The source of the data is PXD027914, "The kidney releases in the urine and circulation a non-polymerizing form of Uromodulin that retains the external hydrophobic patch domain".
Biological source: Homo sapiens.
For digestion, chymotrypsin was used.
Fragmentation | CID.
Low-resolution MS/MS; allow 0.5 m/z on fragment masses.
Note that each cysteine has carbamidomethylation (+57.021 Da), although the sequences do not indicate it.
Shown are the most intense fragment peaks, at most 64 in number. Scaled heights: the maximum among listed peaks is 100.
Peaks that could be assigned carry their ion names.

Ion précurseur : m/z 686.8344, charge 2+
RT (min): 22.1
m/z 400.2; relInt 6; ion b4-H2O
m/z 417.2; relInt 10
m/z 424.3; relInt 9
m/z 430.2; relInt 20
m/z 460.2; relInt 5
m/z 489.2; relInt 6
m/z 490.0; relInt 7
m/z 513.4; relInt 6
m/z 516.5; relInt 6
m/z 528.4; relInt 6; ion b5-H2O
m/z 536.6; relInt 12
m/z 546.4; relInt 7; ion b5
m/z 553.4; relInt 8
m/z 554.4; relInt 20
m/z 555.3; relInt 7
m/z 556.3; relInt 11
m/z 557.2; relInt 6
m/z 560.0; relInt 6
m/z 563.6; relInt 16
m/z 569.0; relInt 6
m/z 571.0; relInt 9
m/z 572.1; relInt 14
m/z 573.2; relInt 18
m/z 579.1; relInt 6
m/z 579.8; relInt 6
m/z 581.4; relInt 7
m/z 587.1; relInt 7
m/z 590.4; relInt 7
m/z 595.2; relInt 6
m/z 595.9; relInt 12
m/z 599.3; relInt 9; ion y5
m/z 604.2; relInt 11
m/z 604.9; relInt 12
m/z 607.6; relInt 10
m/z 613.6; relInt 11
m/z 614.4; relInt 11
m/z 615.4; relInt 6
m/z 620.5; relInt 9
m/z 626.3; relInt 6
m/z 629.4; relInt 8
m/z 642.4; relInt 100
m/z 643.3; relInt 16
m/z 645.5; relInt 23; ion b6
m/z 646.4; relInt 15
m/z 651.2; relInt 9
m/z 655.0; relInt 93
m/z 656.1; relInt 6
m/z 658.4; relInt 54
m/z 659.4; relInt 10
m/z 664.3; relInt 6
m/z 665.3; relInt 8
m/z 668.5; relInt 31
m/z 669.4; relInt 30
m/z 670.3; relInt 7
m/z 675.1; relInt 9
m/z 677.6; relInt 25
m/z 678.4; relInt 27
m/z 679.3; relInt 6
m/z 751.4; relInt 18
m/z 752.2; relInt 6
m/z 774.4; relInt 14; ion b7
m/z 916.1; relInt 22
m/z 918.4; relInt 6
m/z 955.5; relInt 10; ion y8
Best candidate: SAMKKVETNM[+15.9949]AF [99%]
Modified residues: oxidation on M10
Monoisotopic mass: 1371.6527 Da
Precursor mass error: +1.2 ppm
Protein: Plasma protease C1 inhibitor (SERPING1, P05155)
Species: Homo sapiens